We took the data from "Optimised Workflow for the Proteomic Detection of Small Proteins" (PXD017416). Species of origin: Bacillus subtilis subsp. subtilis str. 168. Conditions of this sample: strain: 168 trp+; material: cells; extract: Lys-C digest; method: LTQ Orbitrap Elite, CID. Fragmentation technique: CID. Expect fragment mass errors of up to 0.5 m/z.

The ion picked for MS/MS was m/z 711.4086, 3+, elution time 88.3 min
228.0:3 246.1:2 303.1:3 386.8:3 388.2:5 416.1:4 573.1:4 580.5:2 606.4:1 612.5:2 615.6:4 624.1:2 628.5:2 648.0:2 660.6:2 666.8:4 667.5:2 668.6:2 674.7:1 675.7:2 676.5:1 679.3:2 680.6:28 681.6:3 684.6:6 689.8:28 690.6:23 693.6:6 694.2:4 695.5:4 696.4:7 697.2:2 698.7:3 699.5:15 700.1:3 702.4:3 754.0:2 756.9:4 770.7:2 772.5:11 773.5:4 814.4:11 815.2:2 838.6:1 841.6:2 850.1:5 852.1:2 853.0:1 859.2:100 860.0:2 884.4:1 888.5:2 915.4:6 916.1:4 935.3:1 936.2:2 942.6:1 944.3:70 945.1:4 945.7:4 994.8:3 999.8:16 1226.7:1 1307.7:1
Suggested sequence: [Carbamidomethyl]-STGLPLVLHGGTGIPTADIKK (0.75)
Observed mass: 2131.204 Da
Matched peaks: 228.0 b2-H2O | 303.1 b3 | 388.2 y3 | 416.1 b4 | 573.1 y17^3 | 648.0 y13^2 | 680.6 b14^2 | 772.5 y7 | 773.5 y7 isotope | 850.1 y17-H2O^2 | 859.2 y17^2 | 915.4 y18^2 | 944.3 y19^2 | 994.8 y20^2